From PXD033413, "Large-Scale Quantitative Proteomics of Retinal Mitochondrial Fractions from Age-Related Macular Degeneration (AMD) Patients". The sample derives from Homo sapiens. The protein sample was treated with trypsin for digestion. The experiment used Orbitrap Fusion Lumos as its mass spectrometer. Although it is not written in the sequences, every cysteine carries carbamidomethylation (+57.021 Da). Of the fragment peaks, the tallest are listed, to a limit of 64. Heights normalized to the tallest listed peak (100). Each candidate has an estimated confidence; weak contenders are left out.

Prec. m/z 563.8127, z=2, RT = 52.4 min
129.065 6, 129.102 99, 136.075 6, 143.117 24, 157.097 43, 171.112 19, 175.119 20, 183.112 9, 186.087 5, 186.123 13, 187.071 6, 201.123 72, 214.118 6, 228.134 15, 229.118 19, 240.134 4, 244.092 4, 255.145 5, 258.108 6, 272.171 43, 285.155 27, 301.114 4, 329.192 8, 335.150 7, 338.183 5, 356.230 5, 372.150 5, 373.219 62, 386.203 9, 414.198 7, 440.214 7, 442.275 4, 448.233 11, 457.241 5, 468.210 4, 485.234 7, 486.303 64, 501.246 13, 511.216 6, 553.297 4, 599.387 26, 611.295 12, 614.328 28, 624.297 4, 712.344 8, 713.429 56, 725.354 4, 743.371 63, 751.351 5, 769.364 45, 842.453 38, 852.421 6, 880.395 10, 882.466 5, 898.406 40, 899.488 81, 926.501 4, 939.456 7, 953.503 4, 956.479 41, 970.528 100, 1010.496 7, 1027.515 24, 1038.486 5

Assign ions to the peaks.
int AG 129.065
a2 129.102
int VA-CO 143.117
b2 157.097
int VA 171.112
y1 175.119
int GE 187.071
b3 228.134
int EN 244.092
y2-NH3 255.145
int AGE 258.108
y2 272.171
b4 285.155
int GEN 301.114
int AGEN 372.150
y3 373.219
a5 386.203
b5 414.198
y4 486.303
b6-NH3 511.216
y5 599.387
b7-NH3 624.297
y6 713.429
y8-NH3 882.466
y8 899.488
y9-NH3 953.503
y9 970.528

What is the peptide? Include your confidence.
GVAGENLLTPR
Confidence: very strong
Likely co-fragmented peptide: DLEGTYLCR, charge 2, m/z 563.76; its peaks: b2 229.118, y2 335.150, y3 448.233, y4 611.295, y5 712.344, y6 769.364, y7 898.406